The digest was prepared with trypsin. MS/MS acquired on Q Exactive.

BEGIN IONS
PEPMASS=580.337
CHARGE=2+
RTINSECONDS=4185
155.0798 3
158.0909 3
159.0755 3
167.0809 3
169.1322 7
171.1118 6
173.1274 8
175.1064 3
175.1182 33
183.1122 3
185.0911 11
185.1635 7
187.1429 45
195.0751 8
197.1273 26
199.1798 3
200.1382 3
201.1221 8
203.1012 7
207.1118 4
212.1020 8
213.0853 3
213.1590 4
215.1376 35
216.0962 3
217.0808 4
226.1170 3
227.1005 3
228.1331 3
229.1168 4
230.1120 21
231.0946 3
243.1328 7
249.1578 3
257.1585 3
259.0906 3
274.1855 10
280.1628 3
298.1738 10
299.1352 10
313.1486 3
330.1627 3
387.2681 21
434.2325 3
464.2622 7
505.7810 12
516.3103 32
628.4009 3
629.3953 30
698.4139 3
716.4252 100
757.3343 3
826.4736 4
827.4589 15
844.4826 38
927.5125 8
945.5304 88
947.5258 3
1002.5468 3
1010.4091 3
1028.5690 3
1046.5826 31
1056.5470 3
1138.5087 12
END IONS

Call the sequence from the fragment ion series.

The precursor, m/z 580.337 with charge state 2+, has neutral mass 1158.659 Da.

y ions: C-terminus first, starting mass water plus a proton (19.018):
y1 175.1182: +156.1004 = R
y2 274.1855: +99.0673 = V
y3 387.2681: +113.0826 = L/I
y4 516.3103: +129.0422 = E
y5 629.3953: +113.0850 = L/I
y6 716.4252: +87.0299 = S
y7 844.4826: +128.0574 = Q
y8 945.5304: +101.0478 = T
y9 1046.5826: +101.0522 = T
Remaining mass between the last y ion and MH+: 113.08 = L/I

The spectrum is assigned to ITTQSLELVR, calculated mass 1158.661 Da. These steps cannot tell L from I.

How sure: 99%
Peak identities:
* 175.1182 = y_1+
* 274.1855 = y_2+
* 387.2681 = y_3+
* 516.3103 = y_4+
* 629.3953 = y_5+
* 716.4252 = y_6+
* 844.4826 = y_7+
* 945.5304 = y_8+
* 1046.5826 = y_9+
* 215.1376 = b_2+
* 158.0909 = y_1-NH3+
* 257.1585 = y_2-NH3+
* 698.4139 = y_6-H2O+
* 826.4736 = y_7-H2O+
* 827.4589 = y_7-NH3+
* 927.5125 = y_8-H2O+
* 464.2622 = y_8-H2O++
* 1028.5690 = y_9-H2O+
* 197.1273 = b_2-H2O+
* 298.1738 = b_3-H2O+
* 187.1429 = a_2+
* 173.1274 = int SL-CO
* 175.1064 = int TT-CO
* 183.1122 = int SL-H2O
* 185.0911 = int TT-H2O
* 185.1635 = int LV-CO
* 201.1221 = int SL
* 203.1012 = int TT
* 212.1020 = int TQ-H2O
* 213.1590 = int LV
* 216.0962 = int QS
* 230.1120 = int TQ
* 243.1328 = int LE
* 330.1627 = int SLE